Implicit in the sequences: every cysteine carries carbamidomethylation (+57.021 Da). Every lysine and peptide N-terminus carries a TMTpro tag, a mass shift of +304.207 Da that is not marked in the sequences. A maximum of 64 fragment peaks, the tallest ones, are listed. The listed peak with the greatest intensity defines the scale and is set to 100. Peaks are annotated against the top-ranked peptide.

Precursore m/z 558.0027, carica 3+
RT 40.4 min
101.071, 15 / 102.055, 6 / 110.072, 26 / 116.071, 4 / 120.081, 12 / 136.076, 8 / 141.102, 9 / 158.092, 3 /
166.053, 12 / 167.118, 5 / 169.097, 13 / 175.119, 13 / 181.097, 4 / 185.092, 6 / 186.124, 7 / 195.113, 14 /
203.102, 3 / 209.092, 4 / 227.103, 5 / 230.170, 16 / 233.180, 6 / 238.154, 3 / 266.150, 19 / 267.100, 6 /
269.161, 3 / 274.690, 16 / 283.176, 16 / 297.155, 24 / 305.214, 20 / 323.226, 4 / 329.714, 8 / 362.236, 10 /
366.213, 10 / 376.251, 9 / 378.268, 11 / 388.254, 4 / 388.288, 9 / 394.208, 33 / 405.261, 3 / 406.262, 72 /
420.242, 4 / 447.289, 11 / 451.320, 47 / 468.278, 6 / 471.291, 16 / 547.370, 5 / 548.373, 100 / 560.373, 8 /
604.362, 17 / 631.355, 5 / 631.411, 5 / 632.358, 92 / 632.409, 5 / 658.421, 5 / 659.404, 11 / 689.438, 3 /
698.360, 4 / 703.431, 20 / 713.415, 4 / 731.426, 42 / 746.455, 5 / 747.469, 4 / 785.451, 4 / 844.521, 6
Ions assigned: y(1) +K = 451.320; y(2) +P = 548.373; y(2)^2 = 274.690; y(4) +AQ = 747.469; y(5) +P = 844.521; y(6)^2 +P = 471.291; b(1) +T = 406.262; b(3) +PE = 632.358; b(4) +V = 731.426; y(3)-H2O = 658.421; y(3)-NH3 = 659.404; b(4)-H2O = 713.415; a(1) = 378.268; a(3) = 604.362; a(4) = 703.431; int. PA-CO = 141.102; int. PP-CO = 167.118; int. PA = 169.097; int. PP = 195.113; int. PE-H2O = 209.092; int. PE = 227.103; int. PPA = 266.150; int. PAQ = 297.155; int. PPAQ = 394.208; immonium Q = 101.071; immonium E = 102.055; tag ion = 305.214
Interpretation: TPEVPPAQPK
Probability correct: 0.99
Modifications: only the fixed ones
Precursor mass error: +0.6 ppm
Share of listed intensity explained: 70%
Bonds covered: 7 of 9
Protein match: Protein PRRC2C (PRRC2C, Q9Y520)
Position in protein: 96-105
Species: Homo sapiens
Measured neutral mass: 1670.986 Da

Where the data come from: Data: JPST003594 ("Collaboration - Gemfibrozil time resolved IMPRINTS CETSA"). The sample under study is from Homo sapiens. The sample: strain: PC3; fraction: 8. The protease here was trypsin. Fragmentation by HCD; spectra measured on Q Exactive.